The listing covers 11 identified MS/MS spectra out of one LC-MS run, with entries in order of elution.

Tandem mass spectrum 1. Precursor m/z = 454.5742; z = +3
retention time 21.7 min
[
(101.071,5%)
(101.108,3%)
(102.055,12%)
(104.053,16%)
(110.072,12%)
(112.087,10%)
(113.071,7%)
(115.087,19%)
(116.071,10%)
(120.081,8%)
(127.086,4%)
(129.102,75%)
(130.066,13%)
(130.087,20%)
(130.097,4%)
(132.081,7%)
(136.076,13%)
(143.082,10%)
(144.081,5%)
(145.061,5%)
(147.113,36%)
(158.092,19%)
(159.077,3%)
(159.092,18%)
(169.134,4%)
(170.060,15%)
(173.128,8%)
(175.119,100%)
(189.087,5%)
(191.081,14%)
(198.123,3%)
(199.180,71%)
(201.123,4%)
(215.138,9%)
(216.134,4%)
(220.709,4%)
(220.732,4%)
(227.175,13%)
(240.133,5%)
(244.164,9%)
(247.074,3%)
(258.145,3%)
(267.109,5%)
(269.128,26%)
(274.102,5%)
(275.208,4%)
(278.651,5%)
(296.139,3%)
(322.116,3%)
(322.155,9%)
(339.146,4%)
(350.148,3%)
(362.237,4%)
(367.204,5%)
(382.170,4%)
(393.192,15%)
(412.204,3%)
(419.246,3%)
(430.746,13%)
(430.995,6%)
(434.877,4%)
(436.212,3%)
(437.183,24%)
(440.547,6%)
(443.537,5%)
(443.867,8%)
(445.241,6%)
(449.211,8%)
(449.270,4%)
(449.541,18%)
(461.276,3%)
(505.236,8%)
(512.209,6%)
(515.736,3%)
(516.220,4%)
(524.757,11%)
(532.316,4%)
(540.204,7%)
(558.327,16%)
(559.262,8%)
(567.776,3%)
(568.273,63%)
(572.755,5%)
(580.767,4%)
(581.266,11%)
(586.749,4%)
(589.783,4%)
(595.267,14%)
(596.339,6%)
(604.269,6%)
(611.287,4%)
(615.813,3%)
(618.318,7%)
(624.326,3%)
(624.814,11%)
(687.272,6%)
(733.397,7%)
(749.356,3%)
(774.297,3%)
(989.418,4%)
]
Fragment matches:
147.113 y1 +K
275.208 y2 +K
362.237 y3 +S
449.270 y4 +S
596.339 y5 +F
733.397 y6 +H
367.204 y6^2
524.757 y9^2 +GEE
568.273 y10^2 +S
624.814 y11^2 +I
227.175 b2 +LI
129.102 y1-18
130.087 y1-17
216.134 y4-18^2
559.262 y10-18^2
615.813 y11-18^2
199.180 a2
240.133 int ISG-18
258.145 int ISG
274.102 int SGE
101.108 immonium K
102.055 immonium E
110.072 immonium H
120.081 immonium F
Shortlist: {"LISGEEHFSSKK": 0.99}
Calculated mass: 1360.6987 Da; Error: +1.5 ppm; Explained intensity: 37%

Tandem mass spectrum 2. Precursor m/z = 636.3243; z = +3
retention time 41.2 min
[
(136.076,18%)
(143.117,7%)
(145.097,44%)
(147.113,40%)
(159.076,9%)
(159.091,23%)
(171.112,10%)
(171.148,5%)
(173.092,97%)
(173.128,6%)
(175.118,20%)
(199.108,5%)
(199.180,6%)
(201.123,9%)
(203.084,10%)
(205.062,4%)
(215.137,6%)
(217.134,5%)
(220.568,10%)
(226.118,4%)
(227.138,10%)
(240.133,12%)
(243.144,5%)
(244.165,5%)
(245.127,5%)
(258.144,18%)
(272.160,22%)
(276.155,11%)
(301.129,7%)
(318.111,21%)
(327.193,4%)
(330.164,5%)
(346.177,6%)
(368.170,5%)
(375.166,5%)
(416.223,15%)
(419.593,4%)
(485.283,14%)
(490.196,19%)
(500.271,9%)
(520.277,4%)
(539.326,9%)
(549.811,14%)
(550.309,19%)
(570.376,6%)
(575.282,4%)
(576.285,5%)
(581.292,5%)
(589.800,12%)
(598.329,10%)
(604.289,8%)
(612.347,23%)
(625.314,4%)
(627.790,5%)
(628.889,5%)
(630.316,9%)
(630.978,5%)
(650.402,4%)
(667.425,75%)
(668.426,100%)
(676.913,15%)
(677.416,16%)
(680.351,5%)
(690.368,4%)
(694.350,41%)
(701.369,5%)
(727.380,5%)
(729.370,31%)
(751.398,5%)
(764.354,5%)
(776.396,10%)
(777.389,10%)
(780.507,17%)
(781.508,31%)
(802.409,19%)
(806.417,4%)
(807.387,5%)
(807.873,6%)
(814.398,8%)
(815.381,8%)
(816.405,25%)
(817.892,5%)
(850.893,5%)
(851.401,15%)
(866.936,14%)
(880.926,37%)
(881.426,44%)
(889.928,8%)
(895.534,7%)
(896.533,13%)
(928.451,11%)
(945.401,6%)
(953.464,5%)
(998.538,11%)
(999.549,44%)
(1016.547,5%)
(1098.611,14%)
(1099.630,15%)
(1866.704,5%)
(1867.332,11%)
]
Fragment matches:
147.113 y1 +K
276.155 y2 +E
520.277 y4 +PF
589.800 y9^2
598.329 b6
729.370 b7 +M
694.350 b12^2
816.405 b14^2 +PF
880.926 b15^2 +E
258.144 y2-18
581.292 y9-17^2
171.148 a2
630.316 prec-18^3
136.076 immonium Y
881.426 b15^2 13C
Shortlist: {"VVRGEGMPQYRNPFEK": 0.90}
Calculated mass: 1905.9520 Da; Error: -0.5 ppm; Explained intensity: 22%
Probable second peptide in the scan: TAVCDIPPRGLK, charge 2, m/z 635.35; its peaks: b2 173.092, b3 272.160, b4 375.166, b5 490.196, y6 667.425, y7 780.507, y8 895.534, y9 998.538

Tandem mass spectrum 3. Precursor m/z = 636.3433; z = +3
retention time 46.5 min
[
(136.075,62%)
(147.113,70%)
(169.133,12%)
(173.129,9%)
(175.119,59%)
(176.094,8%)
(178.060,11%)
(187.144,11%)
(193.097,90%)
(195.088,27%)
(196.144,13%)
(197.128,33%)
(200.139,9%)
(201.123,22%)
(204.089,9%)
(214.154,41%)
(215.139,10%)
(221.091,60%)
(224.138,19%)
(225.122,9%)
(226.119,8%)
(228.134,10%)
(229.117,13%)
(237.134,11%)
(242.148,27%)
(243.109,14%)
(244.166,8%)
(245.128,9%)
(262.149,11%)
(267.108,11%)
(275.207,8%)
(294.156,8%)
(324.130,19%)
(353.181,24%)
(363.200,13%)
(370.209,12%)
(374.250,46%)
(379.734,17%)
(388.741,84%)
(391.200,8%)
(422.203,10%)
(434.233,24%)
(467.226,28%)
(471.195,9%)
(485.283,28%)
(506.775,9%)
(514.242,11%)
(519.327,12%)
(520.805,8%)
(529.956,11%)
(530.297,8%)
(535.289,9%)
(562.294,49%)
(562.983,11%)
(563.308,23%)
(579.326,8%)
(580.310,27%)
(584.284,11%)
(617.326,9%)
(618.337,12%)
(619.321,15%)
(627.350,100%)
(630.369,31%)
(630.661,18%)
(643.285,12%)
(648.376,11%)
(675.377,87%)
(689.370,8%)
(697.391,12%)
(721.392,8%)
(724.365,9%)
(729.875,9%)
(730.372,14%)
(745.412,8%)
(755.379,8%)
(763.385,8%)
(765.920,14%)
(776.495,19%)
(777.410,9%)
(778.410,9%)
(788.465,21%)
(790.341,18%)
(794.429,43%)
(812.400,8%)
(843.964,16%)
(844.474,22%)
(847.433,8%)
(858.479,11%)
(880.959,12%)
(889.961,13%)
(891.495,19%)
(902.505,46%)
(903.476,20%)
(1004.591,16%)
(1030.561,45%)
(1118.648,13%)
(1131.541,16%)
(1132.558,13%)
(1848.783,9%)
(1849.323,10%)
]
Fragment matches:
147.113 y1 +K
275.207 y2 +K
519.327 y4 +PF
388.741 y6^2 +TR
891.495 y7 +D
1004.591 y8 +L
697.391 y11^2 +EFI
765.920 y12^2 +H
794.429 y13^2 +G
529.956 y13^3
843.964 y14^2 +V
562.983 y14^3
221.091 b2 +GY
514.242 b5 +VGH
643.285 b6 +E
790.341 b7 +F
1131.541 b10 +ILD
880.959 b15^2
379.734 y6-18^2
193.097 a2
630.661 prec-17^3
294.156 int VGH
324.130 int GHE
471.195 int GHEF
136.075 immonium Y
Shortlist: {"GYVGHEFILDTRPFKK": 0.99}
Calculated mass: 1906.0101 Da; Error: -1.1 ppm; Explained intensity: 33%
Probable second peptide in the scan: QLQNIIQATSR, charge 2, m/z 636.36; its peaks: y1 175.119, b2 242.148, y2 262.149, y3 363.200, b3 370.209, y4 434.233, y5 562.294, y6 675.377, y7 788.465, y8 902.505, y9 1030.561

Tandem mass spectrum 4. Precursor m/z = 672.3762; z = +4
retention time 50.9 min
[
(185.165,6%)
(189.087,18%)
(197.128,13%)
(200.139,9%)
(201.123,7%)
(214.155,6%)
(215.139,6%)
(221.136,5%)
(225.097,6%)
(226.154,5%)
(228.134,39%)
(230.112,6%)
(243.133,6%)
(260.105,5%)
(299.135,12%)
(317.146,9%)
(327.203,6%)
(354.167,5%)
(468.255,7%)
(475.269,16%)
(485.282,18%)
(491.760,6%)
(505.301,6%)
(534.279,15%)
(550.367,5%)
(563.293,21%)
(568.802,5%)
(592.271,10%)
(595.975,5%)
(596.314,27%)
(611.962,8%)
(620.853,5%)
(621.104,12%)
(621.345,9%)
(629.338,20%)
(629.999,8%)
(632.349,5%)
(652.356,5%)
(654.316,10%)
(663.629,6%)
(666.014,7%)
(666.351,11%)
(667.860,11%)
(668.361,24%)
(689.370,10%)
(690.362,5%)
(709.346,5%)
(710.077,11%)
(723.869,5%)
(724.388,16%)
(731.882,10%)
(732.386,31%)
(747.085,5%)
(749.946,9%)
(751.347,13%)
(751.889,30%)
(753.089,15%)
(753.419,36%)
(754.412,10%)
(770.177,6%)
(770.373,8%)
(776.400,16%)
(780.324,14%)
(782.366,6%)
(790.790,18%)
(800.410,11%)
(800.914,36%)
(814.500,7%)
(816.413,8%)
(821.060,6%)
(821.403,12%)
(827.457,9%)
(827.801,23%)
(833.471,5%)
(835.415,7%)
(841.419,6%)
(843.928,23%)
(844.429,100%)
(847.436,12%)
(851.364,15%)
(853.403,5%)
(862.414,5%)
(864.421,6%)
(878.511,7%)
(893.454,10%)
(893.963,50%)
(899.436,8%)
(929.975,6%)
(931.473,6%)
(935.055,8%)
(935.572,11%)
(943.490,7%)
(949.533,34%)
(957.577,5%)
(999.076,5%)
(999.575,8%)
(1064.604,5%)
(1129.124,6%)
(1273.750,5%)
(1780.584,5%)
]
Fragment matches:
505.301 y5
652.356 y6 +F
753.419 y7 +T
949.533 y9 +PV
475.269 y9^2
1273.750 y12 +PVK
749.946 y14^2 +PK
878.511 y16^2 +EK
935.055 y17^2 +L
999.076 y18^2 +Q
1064.604 y19^2 +M
710.077 y19^3
1129.124 y20^2 +E
753.089 y20^3
790.790 y21^3 +L
833.471 y22^3 +Q
189.087 b2 +ST
317.146 b3 +Q
931.473 b8
201.123 y4-17^2
299.135 b3-18
550.367 int PKPVK
999.575 y18^2 13C
Shortlist: {"STQLEMQLEKPKPVKPVTFSTGIK": 0.99}
Calculated mass: 2685.4775 Da; Error: -0.7 ppm; Explained intensity: 21%

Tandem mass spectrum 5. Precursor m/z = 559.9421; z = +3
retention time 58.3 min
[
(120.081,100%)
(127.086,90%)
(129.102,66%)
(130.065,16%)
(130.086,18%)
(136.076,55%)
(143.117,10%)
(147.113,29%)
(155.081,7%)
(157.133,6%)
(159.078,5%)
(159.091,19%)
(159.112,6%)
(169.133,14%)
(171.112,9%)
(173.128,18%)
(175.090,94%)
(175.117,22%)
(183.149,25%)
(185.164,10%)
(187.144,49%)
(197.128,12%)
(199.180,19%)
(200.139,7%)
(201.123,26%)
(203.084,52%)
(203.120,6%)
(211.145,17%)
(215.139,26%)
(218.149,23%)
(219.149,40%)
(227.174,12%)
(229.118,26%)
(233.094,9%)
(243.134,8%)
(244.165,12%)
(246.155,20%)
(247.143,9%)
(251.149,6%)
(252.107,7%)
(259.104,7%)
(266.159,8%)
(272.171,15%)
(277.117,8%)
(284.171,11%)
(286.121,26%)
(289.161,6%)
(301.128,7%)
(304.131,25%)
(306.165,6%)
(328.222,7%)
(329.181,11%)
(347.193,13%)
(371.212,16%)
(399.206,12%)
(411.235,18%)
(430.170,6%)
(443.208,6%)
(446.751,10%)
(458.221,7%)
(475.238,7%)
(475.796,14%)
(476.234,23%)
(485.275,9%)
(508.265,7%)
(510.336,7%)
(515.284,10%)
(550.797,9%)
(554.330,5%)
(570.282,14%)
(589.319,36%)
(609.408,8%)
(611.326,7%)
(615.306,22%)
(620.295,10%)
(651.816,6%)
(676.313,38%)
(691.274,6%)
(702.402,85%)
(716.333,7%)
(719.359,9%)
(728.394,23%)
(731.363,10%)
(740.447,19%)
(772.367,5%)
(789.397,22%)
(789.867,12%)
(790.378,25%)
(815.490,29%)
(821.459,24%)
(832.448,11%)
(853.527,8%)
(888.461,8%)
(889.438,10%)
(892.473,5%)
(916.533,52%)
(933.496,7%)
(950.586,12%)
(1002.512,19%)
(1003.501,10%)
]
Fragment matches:
175.117 y1 +R
289.161 y2 +N
475.238 y3 +W
789.397 y6 +LSN
888.461 y7 +V
570.282 y9^2 +HN
651.816 y10^2 +Y
716.333 y11^2 +E
789.867 y12^2 +F
247.143 b2 +VF
676.313 b5 +EYH
1002.512 b8 +NVL
458.221 y3-17
772.367 y6-17
219.149 a2
430.170 int EYH
120.081 immonium F
136.076 immonium Y
159.091 immonium W
Shortlist: {"VFEYHNVLSNWNR": 0.99}
Calculated mass: 1676.8059 Da; Error: -0.9 ppm; Explained intensity: 21%
Probable second peptide in the scan: AMTILLEEAK, charge 2, m/z 559.81; its peaks: y1 147.113, b2 203.084, y2 218.149, b3 304.131, y3 347.193, y4 476.234, y5 589.319, y6 702.402, y8 916.533

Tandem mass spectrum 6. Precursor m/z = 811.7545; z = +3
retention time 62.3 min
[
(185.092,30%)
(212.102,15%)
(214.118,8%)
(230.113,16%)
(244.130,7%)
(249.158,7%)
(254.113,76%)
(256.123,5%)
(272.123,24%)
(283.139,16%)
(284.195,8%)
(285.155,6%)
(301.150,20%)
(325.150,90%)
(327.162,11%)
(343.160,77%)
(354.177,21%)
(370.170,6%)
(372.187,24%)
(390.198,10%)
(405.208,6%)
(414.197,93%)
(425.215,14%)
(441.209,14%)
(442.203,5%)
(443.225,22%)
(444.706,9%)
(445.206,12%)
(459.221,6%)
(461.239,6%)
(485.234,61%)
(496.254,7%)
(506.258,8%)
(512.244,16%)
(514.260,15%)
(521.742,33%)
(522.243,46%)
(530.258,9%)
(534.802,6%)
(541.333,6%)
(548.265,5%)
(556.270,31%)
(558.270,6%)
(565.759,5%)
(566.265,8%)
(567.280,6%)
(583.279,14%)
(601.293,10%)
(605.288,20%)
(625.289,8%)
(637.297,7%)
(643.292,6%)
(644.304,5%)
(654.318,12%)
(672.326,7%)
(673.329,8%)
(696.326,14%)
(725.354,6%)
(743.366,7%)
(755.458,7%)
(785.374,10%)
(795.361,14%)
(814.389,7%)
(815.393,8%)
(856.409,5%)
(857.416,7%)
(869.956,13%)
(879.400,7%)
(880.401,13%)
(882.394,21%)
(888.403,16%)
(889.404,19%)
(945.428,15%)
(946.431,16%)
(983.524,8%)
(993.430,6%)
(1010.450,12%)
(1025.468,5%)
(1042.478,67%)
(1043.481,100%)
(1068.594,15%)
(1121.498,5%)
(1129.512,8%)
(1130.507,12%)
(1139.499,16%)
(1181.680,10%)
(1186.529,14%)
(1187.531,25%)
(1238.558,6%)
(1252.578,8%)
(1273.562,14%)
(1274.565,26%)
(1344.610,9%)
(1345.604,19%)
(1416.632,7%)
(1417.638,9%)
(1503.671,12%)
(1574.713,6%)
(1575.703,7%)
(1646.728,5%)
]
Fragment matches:
405.208 y5
506.258 y6 +T
637.297 y7 +M
795.361 y9 +GT
882.394 y10 +S
1010.450 y11 +Q
1139.499 y12 +E
1252.578 y13 +I
541.333 b4
755.458 b6 +TL
1068.594 b9 +QGQ
534.802 b9^2
1181.680 b10 +I
993.430 y11-17
1121.498 y12-18
Shortlist: {"WRVVTLQGQIIEQSGTMTGGGSK": 0.90}
Calculated mass: 2432.2482 Da; Error: -2.7 ppm; Explained intensity: 9%

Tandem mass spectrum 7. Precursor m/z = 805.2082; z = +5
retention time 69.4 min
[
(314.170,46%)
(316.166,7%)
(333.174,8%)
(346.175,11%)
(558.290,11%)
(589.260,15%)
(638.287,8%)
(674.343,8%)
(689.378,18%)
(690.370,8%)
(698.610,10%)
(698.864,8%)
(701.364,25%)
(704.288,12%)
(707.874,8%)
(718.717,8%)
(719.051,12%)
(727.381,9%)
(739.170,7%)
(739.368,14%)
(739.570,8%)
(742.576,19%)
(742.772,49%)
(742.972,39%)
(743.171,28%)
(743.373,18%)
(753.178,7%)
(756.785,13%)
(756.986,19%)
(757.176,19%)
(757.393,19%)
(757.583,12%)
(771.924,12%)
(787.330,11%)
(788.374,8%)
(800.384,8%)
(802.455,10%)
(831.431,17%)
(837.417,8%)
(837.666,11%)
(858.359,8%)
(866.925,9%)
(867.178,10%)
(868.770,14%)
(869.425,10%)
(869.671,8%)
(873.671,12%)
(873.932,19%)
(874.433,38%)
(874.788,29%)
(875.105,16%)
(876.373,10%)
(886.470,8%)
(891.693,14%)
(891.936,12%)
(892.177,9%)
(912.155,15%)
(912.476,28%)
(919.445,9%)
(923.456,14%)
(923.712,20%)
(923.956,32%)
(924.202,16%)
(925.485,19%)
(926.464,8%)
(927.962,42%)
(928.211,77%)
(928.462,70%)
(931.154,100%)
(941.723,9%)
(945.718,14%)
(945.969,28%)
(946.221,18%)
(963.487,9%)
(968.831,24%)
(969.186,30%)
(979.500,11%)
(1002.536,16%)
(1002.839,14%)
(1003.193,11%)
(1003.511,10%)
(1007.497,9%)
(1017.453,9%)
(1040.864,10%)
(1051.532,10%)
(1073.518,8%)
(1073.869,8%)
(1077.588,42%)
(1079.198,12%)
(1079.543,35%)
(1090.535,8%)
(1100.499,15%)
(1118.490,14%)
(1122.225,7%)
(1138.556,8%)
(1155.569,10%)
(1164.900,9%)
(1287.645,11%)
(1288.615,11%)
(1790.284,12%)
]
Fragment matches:
333.174 y3 +DAK
689.378 y6 +KEV
802.455 y7 +I
707.874 y12^2
771.924 y13^2 +K
886.470 y15^2 +TQ
979.500 y16^2 +W
1077.588 y18^2 +PV
718.717 y18^3
831.431 y21^3 +NSH
874.433 y22^3 +E
912.155 y23^3 +L
931.154 y24^3 +G
968.831 y25^3 +L
1002.536 y26^3 +T
1040.864 y27^3 +D
1079.198 y28^3 +D
1155.569 y30^3 +TQ
742.576 y32^5 +PF
314.170 b3 +LEA
558.290 b5 +PF
1017.453 b9
1118.490 b10 +T
1288.615 b12 +LG
698.864 y12-18^2
1100.499 b10-18
316.166 int APF
346.175 int PFT
589.260 int PFTQD
704.288 int PFTQDD
719.051 y18^3 13C
742.772 y32^5 13C
742.972 y32^5 13C2
743.171 y32^5 13C3
Shortlist: {"LEAPFTQDDTLGLENSHPVWTQKENQQLIKEVDAK": 0.99}
Calculated mass: 4021.0069 Da; Error: -0.6 ppm; Explained intensity: 39%

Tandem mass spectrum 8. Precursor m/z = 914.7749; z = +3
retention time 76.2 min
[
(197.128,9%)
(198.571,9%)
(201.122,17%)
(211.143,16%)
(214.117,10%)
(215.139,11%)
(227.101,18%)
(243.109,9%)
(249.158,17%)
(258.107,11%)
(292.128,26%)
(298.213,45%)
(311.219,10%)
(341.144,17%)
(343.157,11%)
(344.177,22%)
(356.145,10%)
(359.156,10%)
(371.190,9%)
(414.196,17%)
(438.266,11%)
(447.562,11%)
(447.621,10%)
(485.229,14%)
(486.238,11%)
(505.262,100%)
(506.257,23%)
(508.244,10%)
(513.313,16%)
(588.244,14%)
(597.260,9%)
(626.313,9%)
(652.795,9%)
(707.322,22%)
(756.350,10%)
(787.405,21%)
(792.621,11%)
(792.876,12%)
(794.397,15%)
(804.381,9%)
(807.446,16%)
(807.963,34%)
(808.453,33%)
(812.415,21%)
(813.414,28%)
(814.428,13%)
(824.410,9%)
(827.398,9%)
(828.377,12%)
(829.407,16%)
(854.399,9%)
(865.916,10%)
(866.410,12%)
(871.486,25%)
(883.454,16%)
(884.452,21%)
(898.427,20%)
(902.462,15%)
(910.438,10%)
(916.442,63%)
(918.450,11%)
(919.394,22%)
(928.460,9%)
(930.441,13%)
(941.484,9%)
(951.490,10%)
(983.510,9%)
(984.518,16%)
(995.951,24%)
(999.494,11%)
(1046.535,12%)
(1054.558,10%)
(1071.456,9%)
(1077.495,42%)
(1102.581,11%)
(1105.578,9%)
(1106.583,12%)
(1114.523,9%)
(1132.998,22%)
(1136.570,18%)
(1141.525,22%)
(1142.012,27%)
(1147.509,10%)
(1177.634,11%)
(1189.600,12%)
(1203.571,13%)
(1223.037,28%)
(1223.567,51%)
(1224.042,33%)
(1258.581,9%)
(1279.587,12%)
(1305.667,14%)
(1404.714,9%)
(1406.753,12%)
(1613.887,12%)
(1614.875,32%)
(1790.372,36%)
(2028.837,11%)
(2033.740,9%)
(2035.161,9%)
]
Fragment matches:
505.262 y5
707.322 y7 +SD
919.394 y9 +PD
865.916 y15^2
930.441 y16^2 +E
995.951 y17^2 +M
1077.495 y18^2 +Y
1223.037 y20^2 +YQ
1279.587 y21^2 +I
298.213 b3 +AII
883.454 b7
1141.525 b9 +EE
792.876 y14-17^2
1132.998 y19-17^2
866.410 b7-17
359.156 int PSSS
Shortlist: {"AIIYQYMEEIYHRIPDSDPSSSK": 0.90}
Calculated mass: 2741.3007 Da; Error: +0.8 ppm; Explained intensity: 24%

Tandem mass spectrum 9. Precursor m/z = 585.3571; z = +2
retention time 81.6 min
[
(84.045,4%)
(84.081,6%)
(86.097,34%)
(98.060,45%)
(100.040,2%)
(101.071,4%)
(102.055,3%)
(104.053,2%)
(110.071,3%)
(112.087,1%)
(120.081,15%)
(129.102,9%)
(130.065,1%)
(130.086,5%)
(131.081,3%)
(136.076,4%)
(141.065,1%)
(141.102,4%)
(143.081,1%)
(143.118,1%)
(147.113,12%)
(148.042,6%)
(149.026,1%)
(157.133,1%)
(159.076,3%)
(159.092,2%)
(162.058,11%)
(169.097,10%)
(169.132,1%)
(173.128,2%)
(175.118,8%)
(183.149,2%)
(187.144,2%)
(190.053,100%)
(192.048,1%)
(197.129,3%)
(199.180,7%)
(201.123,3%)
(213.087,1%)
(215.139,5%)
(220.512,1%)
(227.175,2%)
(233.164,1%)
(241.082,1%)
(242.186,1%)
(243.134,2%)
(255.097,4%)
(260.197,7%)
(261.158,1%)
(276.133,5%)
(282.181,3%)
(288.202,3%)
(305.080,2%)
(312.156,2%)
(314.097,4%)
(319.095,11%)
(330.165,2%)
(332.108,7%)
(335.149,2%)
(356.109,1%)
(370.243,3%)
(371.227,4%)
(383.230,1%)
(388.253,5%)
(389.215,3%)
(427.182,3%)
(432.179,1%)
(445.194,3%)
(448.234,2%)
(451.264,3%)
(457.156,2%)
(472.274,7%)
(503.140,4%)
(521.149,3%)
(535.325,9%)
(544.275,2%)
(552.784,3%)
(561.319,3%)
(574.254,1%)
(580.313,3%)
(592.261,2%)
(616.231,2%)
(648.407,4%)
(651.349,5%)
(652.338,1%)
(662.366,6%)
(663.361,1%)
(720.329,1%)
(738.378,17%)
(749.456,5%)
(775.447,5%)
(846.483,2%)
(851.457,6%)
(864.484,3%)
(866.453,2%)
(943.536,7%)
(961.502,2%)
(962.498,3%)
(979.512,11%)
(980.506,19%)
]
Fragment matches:
175.118 y1 +R
335.149 y3 +GC
448.234 y4 +L
561.319 y5 +I
662.366 y6 +T
775.447 y7 +I
846.483 y8 +A
943.536 y9 +P
472.274 y9^2
227.175 b2 +LL
199.180 a2
86.097 immonium L/I
112.087 immonium R-17
Shortlist: {"LLPAITILGCR": 0.99}
Calculated mass: 1168.7002 Da; Error: -0.5 ppm; Explained intensity: 15%

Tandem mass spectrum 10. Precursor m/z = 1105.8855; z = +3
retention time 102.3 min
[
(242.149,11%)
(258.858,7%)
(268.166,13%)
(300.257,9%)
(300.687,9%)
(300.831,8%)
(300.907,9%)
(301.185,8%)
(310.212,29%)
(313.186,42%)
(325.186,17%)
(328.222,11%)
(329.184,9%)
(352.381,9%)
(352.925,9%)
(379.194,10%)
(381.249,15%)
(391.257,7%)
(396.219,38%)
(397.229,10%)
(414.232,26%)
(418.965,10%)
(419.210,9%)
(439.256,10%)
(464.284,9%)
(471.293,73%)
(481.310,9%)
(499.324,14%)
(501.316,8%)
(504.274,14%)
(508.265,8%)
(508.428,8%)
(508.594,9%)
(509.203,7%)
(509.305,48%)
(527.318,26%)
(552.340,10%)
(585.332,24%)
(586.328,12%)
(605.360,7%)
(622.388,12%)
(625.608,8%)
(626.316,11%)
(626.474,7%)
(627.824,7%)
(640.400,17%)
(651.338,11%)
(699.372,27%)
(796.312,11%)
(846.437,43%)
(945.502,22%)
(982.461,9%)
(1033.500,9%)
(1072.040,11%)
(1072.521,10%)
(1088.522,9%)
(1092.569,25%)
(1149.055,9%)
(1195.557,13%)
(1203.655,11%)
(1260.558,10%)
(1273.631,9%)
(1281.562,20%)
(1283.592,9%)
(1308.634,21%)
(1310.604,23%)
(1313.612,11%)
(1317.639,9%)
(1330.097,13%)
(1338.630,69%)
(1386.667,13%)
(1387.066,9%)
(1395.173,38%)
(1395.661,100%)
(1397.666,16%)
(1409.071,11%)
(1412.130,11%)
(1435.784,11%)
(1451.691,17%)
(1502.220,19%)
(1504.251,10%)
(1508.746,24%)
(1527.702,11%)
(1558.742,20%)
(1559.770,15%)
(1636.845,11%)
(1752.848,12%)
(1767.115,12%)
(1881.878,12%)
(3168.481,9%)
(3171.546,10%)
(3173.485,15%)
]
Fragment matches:
471.293 y4
585.332 y5 +N
699.372 y6 +N
846.437 y7 +F
945.502 y8 +V
1092.569 y9 +F
1308.634 y11 +SE
1395.661 y12 +S
1508.746 y13 +L
1636.845 y14 +K
1072.040 y18^2
1338.630 y23^2
1395.173 y24^2 +L
1451.691 y25^2 +L
1502.220 y26^2 +T
1558.742 y27^2 +L
313.186 b3 +AQL
414.232 b4 +T
527.318 b5 +L
640.400 b6 +L
1330.097 y23-17^2
1386.667 y24-17^2
396.219 b4-18
509.305 b5-18
622.388 b6-18
242.149 int QL
310.212 int LTL-18
325.186 int PNI
328.222 int LTL
509.203 int MDYV
Shortlist: {"AQLTLLGTEMDYVEDKLSSEFVFNNPNIK": 0.99}
Calculated mass: 3314.6381 Da; Error: -1.0 ppm; Explained intensity: 57%

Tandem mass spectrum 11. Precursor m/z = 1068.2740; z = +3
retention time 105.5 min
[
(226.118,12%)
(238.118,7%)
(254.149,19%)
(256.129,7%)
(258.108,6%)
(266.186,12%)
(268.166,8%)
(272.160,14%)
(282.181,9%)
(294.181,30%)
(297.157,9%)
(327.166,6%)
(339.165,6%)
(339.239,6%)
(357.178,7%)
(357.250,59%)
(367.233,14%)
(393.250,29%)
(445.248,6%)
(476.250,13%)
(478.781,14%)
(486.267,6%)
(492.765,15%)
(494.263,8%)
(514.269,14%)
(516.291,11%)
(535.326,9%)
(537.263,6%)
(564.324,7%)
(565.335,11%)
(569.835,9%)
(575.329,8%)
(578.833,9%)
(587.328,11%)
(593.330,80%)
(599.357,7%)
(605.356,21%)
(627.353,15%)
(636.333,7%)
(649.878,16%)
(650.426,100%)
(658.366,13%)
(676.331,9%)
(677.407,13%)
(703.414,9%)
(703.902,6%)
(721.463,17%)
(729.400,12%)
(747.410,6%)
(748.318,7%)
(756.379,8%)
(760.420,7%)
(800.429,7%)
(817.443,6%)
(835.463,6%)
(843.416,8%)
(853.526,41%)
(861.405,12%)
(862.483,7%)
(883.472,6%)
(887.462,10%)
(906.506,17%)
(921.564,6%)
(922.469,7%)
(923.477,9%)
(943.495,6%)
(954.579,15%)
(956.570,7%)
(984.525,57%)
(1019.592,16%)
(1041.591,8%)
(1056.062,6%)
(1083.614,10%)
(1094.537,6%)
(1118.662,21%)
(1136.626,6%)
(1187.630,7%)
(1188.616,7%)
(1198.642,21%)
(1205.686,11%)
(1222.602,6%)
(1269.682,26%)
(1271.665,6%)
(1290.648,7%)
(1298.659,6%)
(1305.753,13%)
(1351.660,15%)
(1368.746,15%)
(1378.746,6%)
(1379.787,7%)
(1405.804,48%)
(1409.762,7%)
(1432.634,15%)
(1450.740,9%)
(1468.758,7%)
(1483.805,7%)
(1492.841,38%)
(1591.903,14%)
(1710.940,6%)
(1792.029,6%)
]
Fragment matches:
357.250 y3 +PLK
650.426 y6 +PPV
721.463 y7 +A
1405.804 y14
703.414 y14^2
1492.841 y15 +S
1591.903 y16 +V
1305.753 y27^2
494.263 b5
593.330 b6 +V
339.239 y3-18
1118.662 y11-18
476.250 b5-18
565.335 a6
238.118 int SPA-18
254.149 int AIS-18
256.129 int SPA
272.160 int AIS
282.181 int PLA
294.181 int PPV
357.178 int SPAT
393.250 int PPVV
Shortlist: {"EAPPVVPPLANAISAALVSPATSQSIAPPVPLK": 0.90}
Calculated mass: 3201.8013 Da; Error: -0.4 ppm; Explained intensity: 40%

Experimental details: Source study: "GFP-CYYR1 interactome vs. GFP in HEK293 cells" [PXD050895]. Organism: Homo sapiens. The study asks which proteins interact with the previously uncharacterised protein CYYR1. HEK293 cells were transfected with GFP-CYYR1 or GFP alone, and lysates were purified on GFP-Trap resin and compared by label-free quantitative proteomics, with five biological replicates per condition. Experimental condition: strain: HEK293; material: cell lysate; extract: GFP-Trap affinity pull-down. Digest: trypsin. The instrument was Q Exactive HF-X, and the fragmentation method was HCD.